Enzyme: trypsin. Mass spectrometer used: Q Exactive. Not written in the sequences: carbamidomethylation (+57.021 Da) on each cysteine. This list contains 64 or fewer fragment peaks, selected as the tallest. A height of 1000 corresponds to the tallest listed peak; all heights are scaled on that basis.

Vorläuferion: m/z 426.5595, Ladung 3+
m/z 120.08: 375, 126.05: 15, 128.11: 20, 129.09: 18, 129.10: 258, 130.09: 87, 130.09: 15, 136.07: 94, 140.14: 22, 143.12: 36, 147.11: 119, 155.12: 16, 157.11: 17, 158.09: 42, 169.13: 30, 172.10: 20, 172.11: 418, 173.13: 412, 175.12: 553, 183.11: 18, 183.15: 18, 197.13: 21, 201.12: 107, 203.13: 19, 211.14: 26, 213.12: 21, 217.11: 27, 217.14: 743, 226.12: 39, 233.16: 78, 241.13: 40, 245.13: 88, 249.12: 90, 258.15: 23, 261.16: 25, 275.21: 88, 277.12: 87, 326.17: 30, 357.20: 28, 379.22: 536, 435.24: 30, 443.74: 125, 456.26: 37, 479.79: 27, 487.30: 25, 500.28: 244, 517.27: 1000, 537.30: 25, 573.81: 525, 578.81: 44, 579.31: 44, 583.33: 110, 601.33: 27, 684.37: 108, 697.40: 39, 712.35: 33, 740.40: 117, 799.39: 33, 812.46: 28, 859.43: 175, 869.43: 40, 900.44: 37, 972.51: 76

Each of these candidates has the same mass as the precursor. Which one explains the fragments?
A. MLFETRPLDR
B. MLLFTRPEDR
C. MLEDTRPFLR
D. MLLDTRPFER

Answer: A, MLFETRPLDR.

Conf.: very high, 99%
Peak assignments: 120.08 -> F immonium, 157.11 -> y(1)-H2O, 158.09 -> y(1)-NH3, 175.12 -> y(1), 183.15 -> internal PL-CO, 211.14 -> internal PL, 217.14 -> a(2), 233.16 -> internal LF-CO, 245.13 -> b(2), 249.12 -> internal FE-CO, 258.15 -> internal TR, 261.16 -> internal LF, 277.12 -> internal FE, 326.17 -> internal PLD, 379.22 -> y(6)^2+, 443.74 -> y(7)^2+, 500.28 -> y(4), 517.27 -> y(8)^2+, 573.81 -> y(9)^2+, 740.40 -> y(6)-NH3